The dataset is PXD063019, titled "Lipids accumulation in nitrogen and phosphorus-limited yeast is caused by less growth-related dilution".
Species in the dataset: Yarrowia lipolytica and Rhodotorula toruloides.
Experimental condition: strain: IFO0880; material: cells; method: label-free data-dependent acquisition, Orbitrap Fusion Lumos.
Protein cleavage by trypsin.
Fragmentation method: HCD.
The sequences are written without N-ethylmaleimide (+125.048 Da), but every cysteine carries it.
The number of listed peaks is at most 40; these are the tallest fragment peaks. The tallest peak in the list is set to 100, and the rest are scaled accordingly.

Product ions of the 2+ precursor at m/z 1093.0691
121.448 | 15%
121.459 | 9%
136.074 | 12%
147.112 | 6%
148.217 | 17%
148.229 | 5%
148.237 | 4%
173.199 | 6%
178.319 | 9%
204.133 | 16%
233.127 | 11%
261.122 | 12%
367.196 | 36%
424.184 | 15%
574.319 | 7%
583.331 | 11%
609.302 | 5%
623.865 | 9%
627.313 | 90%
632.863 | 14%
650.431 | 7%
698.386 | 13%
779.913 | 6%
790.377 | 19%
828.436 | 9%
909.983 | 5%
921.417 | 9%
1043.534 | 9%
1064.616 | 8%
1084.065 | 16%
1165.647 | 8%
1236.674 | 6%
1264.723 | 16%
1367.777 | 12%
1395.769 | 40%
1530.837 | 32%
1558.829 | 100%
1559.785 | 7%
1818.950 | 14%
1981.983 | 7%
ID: VPIAIRPTSETVMYPYYGK - 99%
Mods: none; Chemical formula: C102H157N23O28S; Cleavages seen: 11 of 18; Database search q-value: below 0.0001
Identified fragments: immonium Y (136.07) | y1 (147.11) | y2 (204.13) | internal-YP-CO (233.13) | internal-YP (261.12) | y3 (367.20) | internal-YPY (424.18) | b11-H2O++ (574.32) | b11++ (583.33) | b12-H2O++ (623.87) | y5 (627.31) | b12++ (632.86) | b6 (650.43) | b13++ (698.39) | b14++ (779.91) | y6 (790.38) | b15++ (828.44) | b16++ (909.98) | y7 (921.42) | y18++ (1043.53) | b10 (1064.62) | precursor-H2O++ (1084.07) | b11 (1165.65) | b12 (1264.72) | b13 (1395.77) | a14 (1530.84) | b14 (1558.83) | b16 (1818.95) | b17 (1981.98)